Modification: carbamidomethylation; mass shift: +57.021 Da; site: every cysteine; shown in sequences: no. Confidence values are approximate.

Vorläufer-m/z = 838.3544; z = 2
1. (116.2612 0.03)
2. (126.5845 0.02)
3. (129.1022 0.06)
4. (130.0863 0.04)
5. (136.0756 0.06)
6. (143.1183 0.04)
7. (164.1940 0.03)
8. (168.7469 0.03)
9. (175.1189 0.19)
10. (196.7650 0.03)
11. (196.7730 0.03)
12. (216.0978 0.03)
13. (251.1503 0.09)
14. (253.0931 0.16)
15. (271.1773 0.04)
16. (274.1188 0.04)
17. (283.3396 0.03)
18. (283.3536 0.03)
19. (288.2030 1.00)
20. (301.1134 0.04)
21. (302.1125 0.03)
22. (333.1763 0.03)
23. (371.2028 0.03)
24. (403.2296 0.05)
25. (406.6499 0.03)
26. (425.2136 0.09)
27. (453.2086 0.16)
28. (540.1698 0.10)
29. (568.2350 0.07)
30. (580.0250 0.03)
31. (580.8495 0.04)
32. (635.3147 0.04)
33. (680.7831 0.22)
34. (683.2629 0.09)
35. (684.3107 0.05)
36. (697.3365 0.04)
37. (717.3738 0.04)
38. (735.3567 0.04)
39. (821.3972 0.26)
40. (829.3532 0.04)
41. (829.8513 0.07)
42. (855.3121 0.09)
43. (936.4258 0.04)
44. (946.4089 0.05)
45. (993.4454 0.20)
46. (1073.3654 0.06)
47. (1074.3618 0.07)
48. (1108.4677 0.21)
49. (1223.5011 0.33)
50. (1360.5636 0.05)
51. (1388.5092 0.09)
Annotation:
m/z 175.1189: y1
m/z 251.1503: internal LH
m/z 253.0931: internal HD
m/z 271.1773: y2-NH3
m/z 274.1188: internal DW-CO
m/z 288.2030: y2
m/z 302.1125: internal DW
m/z 403.2296: y3
m/z 425.2136: a4
m/z 453.2086: b4
m/z 568.2350: b5
m/z 635.3147: y5
m/z 680.7831: y11(2+)
m/z 683.2629: b6
m/z 821.3972: y6
m/z 829.3532: prec-H2O(2+)
m/z 829.8513: prec-H2O(2+) 13C
m/z 855.3121: b8
m/z 936.4258: y7
m/z 993.4454: y8
m/z 1108.4677: y9
m/z 1223.5011: y10
m/z 1360.5636: y11
m/z 1388.5092: b12
Top candidate: DSLHDDGDWTMDIR
Reliability: 0.99
Chemical formula: C69H102N20O27S
Precursor error: -0.1 ppm
Intensity explained: 76%
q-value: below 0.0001
Protein match: Profilin (LOC127364445, A0A8P4GBD8)
Residues: 75-88

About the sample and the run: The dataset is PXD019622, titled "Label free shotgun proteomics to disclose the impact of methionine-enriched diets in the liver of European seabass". The material is from Dicentrarchus labrax. Conditions of this sample: material: liver; time: 85 days of feeding. The digesting enzyme was trypsin. Which instrument? Q Exactive.